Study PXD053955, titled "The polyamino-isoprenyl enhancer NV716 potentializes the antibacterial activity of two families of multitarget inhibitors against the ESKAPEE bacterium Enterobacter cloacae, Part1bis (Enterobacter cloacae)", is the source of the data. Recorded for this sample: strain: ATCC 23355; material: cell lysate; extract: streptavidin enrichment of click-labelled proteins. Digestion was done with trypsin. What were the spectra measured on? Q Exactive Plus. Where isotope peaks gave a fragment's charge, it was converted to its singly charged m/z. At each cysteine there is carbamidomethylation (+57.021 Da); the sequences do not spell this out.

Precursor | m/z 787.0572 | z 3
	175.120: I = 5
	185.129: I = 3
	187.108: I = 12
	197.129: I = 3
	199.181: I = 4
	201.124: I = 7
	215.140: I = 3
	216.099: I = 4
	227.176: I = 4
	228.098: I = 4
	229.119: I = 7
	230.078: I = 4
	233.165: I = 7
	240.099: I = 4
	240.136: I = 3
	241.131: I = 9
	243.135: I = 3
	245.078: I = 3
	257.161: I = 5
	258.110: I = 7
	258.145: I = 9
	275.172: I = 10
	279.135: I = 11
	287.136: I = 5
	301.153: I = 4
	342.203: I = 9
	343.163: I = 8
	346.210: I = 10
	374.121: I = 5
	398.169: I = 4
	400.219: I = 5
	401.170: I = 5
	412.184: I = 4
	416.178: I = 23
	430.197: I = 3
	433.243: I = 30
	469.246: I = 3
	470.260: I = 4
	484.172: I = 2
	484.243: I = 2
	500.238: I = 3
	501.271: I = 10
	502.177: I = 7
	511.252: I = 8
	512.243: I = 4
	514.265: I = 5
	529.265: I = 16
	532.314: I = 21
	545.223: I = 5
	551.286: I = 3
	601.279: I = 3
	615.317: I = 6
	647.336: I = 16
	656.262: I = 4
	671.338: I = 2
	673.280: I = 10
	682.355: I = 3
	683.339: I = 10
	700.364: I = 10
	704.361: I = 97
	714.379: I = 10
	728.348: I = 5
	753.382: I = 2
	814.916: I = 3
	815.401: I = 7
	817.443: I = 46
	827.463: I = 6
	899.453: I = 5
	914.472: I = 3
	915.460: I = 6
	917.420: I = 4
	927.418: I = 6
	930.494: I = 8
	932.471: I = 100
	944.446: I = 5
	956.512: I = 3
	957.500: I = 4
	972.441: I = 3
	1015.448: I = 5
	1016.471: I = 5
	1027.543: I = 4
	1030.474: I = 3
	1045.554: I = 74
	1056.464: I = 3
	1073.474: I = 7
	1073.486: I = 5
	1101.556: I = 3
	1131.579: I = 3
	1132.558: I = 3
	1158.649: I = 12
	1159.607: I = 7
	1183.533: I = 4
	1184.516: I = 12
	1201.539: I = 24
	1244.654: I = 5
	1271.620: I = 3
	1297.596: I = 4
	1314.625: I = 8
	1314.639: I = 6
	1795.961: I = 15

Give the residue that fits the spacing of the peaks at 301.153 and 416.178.
That is a gap of 115.025, so it matches aspartate (D) (residue mass 115.027).

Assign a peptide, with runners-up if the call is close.
SVNDIK(+43.01)DEEQILDLGDVSAQK
Estimated confidence: high, 90%

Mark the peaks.
275.17 (y2); 346.21 (y3); 433.24 (y4); 532.31 (y5); 647.34 (y6); 704.36 (y7); 817.44 (y8); 932.47 (y9); 1045.55 (y10); 1158.65 (y11); 187.11 (b2); 301.15 (b3); 416.18 (b4); 529.27 (b5); 700.36 (b6); 815.40 (b7); 944.45 (b8); 1073.47 (b9); 1201.54 (b10); 601.28 (b10²⁺); 1314.63 (b11); 257.16 (y2-H2O); 258.15 (y2-NH3); 400.22 (y8-H2O²⁺); 914.47 (y9-H2O); 915.46 (y9-NH3); 1027.54 (y10-H2O); 398.17 (b4-H2O); 511.25 (b5-H2O); 512.24 (b5-NH3); 682.36 (b6-H2O); 683.34 (b6-NH3); 927.42 (b8-NH3); 1056.46 (b9-NH3); 1183.53 (b10-H2O); 1184.52 (b10-NH3); 1297.60 (b11-NH3); 501.27 (a5); 199.18 (int IL-CO); 201.12 (int DI-CO); 227.18 (int IL); 229.12 (int DI); 230.08 (int ND); 240.10 (int EQ-H2O); 245.08 (int DE); 258.11 (int EQ); 287.14 (int K(+43.01)D); 342.20 (int ILD); 343.16 (int NDI); 374.12 (int DEE); 401.17 (int DLGD); 470.26 (int QILD); 500.24 (int EEQI); 502.18 (int DEEQ); 514.27 (int NDIK(+43.01)); 545.22 (int K(+43.01)DEE)

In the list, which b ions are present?
b2, b3, b4, b5, b6, b7, b8, b9, b10 and b11.